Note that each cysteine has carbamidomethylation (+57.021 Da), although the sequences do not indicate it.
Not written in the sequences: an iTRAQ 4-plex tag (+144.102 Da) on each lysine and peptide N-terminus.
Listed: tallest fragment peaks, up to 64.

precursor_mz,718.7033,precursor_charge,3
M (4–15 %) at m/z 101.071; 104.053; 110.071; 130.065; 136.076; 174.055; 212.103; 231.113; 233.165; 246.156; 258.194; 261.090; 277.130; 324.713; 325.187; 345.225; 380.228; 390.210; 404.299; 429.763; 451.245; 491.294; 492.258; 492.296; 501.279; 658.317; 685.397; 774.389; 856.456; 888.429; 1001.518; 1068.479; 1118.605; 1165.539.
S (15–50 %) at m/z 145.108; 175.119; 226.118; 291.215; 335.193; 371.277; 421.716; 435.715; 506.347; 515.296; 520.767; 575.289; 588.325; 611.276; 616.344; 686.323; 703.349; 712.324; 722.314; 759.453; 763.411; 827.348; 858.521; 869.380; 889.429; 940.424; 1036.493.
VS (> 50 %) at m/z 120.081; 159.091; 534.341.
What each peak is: 101.071 -> Q immonium | 104.053 -> M immonium | 120.081 -> F immonium | 136.076 -> Y immonium | 145.108 -> cleaved tag | 159.091 -> W immonium | 175.119 -> y1 | 226.118 -> PQ internal | 258.194 -> b1 | 261.090 -> ME internal | 325.187 -> PQV internal | 371.277 -> b2 | 390.210 -> y3 | 506.347 -> a3 | 534.341 -> b3 | 575.289 -> y5 | 686.323 -> y6-NH3 | 703.349 -> y6 | 759.453 -> b5 | 858.521 -> b6 | 889.429 -> y7 | 1036.493 -> y8 | 1118.605 -> b8 | 1165.539 -> y9
Putative peptide: ILYPQVMEFWQGQTNR, 0.99
PTMs: only the fixed ones
Formula: C96[13C]3H148N25[15N]O26S
Share of listed intensity explained: 52%
Cleavages seen: 12 of 15
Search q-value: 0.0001
Protein's organism: Mus musculus
Measured neutral mass: 2153.088 Da
Order not fixed by the main ion series: P4-Q5, G12-Q13, T14-N15

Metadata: Sample: Mus musculus. Experimental condition: material: sperm; itraq mix: Cmtm4 knockout and wild type. The peptides result from digestion with trypsin. Spectra from Q Exactive.